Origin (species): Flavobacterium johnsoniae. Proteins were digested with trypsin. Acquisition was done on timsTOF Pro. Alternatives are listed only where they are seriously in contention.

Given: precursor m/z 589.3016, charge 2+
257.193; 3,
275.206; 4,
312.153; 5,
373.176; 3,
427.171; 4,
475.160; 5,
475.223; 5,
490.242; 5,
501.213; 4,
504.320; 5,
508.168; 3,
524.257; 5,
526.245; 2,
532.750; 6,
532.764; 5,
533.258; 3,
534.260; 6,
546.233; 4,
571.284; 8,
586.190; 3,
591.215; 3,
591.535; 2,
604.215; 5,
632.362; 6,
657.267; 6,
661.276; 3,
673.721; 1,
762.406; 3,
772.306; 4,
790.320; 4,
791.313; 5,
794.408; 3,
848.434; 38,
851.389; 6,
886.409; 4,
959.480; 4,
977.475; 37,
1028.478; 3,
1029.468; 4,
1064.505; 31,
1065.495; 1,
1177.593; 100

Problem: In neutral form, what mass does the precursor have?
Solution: Mass (neutral) 1176.589 Da, computed as (m/z − 1.00728) × 2.

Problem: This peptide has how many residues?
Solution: 10 residues in total.

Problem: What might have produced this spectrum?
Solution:
1. ISESEEEVKK: 0.99

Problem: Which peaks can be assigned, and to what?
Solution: y2 275.206; b3-H2O 312.153; y9²⁺ 532.764; b5 546.233; y5 632.362; b6-H2O 657.267; y7 848.434; y8-H2O 959.480; y8 977.475; y9 1064.505; precursor 1177.593

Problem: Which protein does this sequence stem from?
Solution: DNA polymerase III subunit alpha (BKM63_07510, A0A1J7CME5), residues 765 to 774.